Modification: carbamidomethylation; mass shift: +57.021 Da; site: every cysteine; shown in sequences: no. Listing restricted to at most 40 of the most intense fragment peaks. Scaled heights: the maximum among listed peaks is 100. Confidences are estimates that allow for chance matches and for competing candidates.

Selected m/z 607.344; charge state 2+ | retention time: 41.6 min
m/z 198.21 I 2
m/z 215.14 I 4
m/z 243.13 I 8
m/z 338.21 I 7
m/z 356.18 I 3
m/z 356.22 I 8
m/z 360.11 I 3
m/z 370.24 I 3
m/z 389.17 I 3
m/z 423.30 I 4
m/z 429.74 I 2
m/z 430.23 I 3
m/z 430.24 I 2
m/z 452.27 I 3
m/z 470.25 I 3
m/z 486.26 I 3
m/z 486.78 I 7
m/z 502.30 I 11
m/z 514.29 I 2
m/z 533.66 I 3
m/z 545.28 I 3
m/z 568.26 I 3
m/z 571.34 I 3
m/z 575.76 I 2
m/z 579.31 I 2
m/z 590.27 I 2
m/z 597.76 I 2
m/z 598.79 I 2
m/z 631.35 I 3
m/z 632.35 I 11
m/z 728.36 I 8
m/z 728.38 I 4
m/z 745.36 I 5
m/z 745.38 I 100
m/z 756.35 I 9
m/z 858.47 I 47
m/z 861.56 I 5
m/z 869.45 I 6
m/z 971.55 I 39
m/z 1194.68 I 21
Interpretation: Q[Deamidated]LLINEDVLR
Posterior probability: 0.95
Chemical formula: C53H92N14O18 | Calculated mass: 1212.6714 Da | Bond coverage: 5 of 9 | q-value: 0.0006 | Species: Caulobacter vibrioides
Assigned peaks:
- a2, 215.14
- b2, 243.13
- b3-18, 338.21
- b3, 356.22
- y3-17, 370.24
- y7(2+), 429.74
- y7(2+) M+1, 430.24
- b4-17, 452.27
- y4, 502.30
- y5, 631.35
- y6-17, 728.36
- y6, 745.38
- y7, 858.47
- y8, 971.55

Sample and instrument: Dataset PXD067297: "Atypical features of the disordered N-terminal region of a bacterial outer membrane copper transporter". The origin of the sample is Caulobacter vibrioides NA1000. Caulobacter vibrioides strains with mutated or truncated PcoB (outer membrane copper transporter) and PcoA were compared by proteomics of periplasmic/outer membrane fractions. The study asks how the PcoB N-terminal domain affects PcoA and PcoB abundance and stability. Conditions of this sample: strain: NA1000; medium: PYE. The digestion used trypsin. The data come from timsTOF Pro.